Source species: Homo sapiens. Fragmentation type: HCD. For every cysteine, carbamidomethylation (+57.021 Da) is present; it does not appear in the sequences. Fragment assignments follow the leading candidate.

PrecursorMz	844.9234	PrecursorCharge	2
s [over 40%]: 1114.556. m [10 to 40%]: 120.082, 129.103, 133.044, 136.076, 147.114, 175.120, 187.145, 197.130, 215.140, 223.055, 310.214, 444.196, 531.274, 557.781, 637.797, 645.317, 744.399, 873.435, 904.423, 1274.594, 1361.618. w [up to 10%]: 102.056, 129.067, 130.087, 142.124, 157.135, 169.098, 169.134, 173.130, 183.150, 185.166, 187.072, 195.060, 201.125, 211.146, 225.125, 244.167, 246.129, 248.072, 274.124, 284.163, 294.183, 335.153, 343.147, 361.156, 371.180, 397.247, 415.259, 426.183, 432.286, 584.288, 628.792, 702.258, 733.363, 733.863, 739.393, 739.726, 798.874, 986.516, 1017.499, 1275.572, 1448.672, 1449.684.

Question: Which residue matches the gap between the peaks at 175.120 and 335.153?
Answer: Peak-to-peak difference 160.033; matches cysteine (C) with carbamidomethylation, residue mass 160.031.

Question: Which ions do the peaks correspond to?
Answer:
C(cam) immonium: 133.044
LS-CO internal: 173.130
y1: 175.120
PL-CO internal: 183.150
a2: 187.145
b2-H2O: 197.130
LS internal: 201.125
PL internal: 211.146
b2: 215.140
LC-CO internal: 246.129
SC internal: 248.072
LC internal: 274.124
b3-H2O: 310.214
y2: 335.153
LSC-H2O internal: 343.147
LSC internal: 361.156
b4-H2O: 397.247
b4: 415.259
y7-NH3++: 444.196
y4: 531.274
y9++: 557.781
PLCVN internal: 584.288
y10++: 637.797
y5: 645.317
y7: 904.423
y8: 1017.499
y9: 1114.556
y10: 1274.594
y11: 1361.618

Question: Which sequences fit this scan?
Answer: LTLSCPLCVNPVCR
Est. probability: 99%